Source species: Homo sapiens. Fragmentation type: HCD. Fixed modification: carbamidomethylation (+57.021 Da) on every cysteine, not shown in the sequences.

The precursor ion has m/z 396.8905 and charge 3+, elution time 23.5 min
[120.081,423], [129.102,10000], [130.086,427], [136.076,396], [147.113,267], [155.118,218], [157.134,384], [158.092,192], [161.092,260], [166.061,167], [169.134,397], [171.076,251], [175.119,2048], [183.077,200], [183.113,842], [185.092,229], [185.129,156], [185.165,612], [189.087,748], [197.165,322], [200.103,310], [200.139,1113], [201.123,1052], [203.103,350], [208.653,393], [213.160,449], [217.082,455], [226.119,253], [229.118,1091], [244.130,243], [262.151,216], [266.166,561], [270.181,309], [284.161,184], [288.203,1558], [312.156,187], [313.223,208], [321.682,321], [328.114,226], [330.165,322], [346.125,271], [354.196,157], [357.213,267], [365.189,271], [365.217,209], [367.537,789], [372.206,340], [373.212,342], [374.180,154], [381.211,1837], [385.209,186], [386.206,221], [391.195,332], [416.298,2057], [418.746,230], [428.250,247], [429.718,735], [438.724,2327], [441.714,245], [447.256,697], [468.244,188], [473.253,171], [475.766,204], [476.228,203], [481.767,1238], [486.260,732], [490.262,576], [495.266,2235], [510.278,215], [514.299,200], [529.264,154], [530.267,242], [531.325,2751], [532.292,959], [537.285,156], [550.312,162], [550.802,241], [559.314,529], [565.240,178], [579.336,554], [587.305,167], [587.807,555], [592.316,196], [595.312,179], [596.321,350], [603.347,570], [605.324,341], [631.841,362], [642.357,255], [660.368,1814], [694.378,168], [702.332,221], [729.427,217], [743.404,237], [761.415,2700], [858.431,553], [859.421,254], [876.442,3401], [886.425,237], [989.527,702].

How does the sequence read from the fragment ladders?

Taking the precursor at m/z 396.8905 with its charge of 3+, we get a neutral mass of 1187.650 Da.

Take water plus a proton (19.018) as the start and read the y series from the C-terminus:
y1 175.119: +156.101 = R
y2 288.203: +113.084 = L/I
y3 416.298: +128.095 = K
y4 531.325: +115.027 = D
y5 660.368: +129.043 = E
y6 761.415: +101.047 = T
y7 876.442: +115.027 = D
y8 989.527: +113.085 = L/I
The last y ion falls 199.13 short of MH+, which corresponds to a gap that could be A + K

With a proton (1.007) as the starting point, the b ladder from the N-terminus reads:
b2 200.139: +199.132 = a gap that could be A + K
b3 313.223: +113.084 = L/I
b4 428.250: +115.027 = D

Result: [199.132]LDTEDKLR, incomplete where a mass is shown. Mass does not tell L from I, so L stands for either.

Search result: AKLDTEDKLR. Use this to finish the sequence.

199.132 Da is AK, whose residues add up to 199.132.
Whole peptide: calculated 1187.651 Da, measured 1187.650.

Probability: 99%
Marked peaks: y(1)-NH3+ = 158.092 | y(1)+ = 175.119 | b(2)-NH3+ = 183.113 | int. DT-CO = 189.087 | b(2)+ = 200.139 | int. LD-CO = 201.123 | y(3)++ = 208.653 | int. DT = 217.082 | int. LD = 229.118 | int. DK = 244.130 | y(4)++ = 266.166 | y(2)+ = 288.203 | int. LDT-H2O = 312.156 | b(3)+ = 313.223 | y(5)-H2O++ = 321.682 | int. DTE-H2O = 328.114 | int. LDT = 330.165 | int. DTE = 346.125 | int. KLD = 357.213 | y(6)-H2O++ = 372.206 | y(9)+++ = 373.212 | y(6)++ = 381.211 | y(3)+ = 416.298 | b(4)+ = 428.250 | y(7)-H2O++ = 429.718 | y(7)++ = 438.724 | y(8)-H2O++ = 486.260 | y(8)++ = 495.266 | y(4)-NH3+ = 514.299 | y(4)+ = 531.325 | y(9)-H2O++ = 550.312 | y(9)-NH3++ = 550.802 | y(9)++ = 559.314 | y(5)-H2O+ = 642.357 | y(5)+ = 660.368 | y(6)-H2O+ = 743.404 | y(6)+ = 761.415 | y(7)-H2O+ = 858.431 | y(7)-NH3+ = 859.421 | y(7)+ = 876.442 | y(8)+ = 989.527